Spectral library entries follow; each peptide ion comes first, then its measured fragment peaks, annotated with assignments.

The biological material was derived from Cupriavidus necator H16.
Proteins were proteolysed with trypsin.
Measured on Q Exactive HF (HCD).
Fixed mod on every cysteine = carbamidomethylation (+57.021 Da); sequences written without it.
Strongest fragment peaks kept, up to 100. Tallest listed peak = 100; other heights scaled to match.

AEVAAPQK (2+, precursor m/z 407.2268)
59.56	6	?
60.05	15	?
62.55	6	?
63.45	6	?
70.07	58	imm(P)
72.08	100	imm(V)
73.03	16	?
80.06	32	?
81.26	7	?
84.04	10	imm(E-H2O)
84.08	25	imm(K-NH3)
85.50	6	?
86.10	85	?
89.06	83	?
101.07	8	imm(Q)
102.06	14	imm(E)
102.07	11	?
110.07	49	?
115.95	7	?
120.08	8	?
124.55	6	?
129.10	34	y1-H2O
130.09	12	y1-NH3
133.09	39	?
136.08	11	?
143.12	30	?
147.11	15	y1
173.09	40	a2
183.11	7	?
192.47	8	?
201.09	43	b2
210.88	83	?
215.02	14	?
300.15	8	b3
301.15	10	?
354.35	7	?
372.22	44	y3
403.53	7	?
514.30	12	y5
613.37	14	y6
628.48	8	?
650.20	7	?
Est. probability: 99%

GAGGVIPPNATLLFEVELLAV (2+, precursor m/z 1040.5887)
157.13	3	?
159.08	3	?
159.09	15	?
175.12	3	?
185.13	8	?
185.16	3	?
187.07	5	?
189.12	4	y2
197.13	3	?
199.18	4	?
201.09	3	?
213.09	3	?
213.16	5	?
214.12	4	internal-GGV
215.14	3	?
227.17	6	?
229.12	13	?
240.13	3	?
243.11	10	b4
243.13	4	?
258.11	8	?
277.12	7	?
296.20	4	?
297.16	4	?
309.16	5	internal-PPN
311.17	3	?
314.18	30	a5
327.20	4	internal-GGVI
328.20	3	?
342.18	73	b5
342.20	4	internal-VEL
353.22	6	?
356.19	6	?
358.16	7	internal-EVE
367.20	3	?
380.19	5	internal-PPNA
382.25	3	?
384.22	3	?
410.24	13	?
416.19	3	?
427.27	55	a6
437.25	11	b6-H2O
455.26	100	b6
464.25	9	?
472.24	3	?
481.24	6	internal-PPNAT
505.23	5	internal-FEVE
541.80	4	?
552.31	4	b7
581.33	4	?
594.32	7	internal-PPNATL
606.32	5	?
618.31	3	?
654.87	3	?
655.37	5	?
662.86	4	?
707.41	15	?
719.39	9	?
731.39	3	?
733.39	10	?
768.92	4	?
769.43	6	?
777.41	3	?
804.42	3	?
834.45	5	b10
838.47	5	?
854.48	12	?
955.53	4	?
983.52	45	?
1035.55	4	?
1048.58	10	b12
1082.59	28	?
1096.61	5	?
1108.58	3	?
1109.09	6	?
1114.58	3	?
1161.67	17	b13
1183.63	4	?
1193.61	4	?
1195.68	5	?
1196.66	3	?
1211.63	66	?
1219.60	3	?
1225.13	4	?
1290.16	3	?
1296.72	4	?
1306.70	4	?
1308.73	14	b14
1324.71	34	?
1337.69	8	?
1338.18	40	?
1420.77	3	?
1437.79	30	b15
1508.84	4	a16
1509.84	5	a16 isotope
1536.84	3	b16
1537.85	5	b16 isotope
1625.91	4	y15
1626.93	5	y15 isotope
1665.88	10	b17
Est. probability: 99%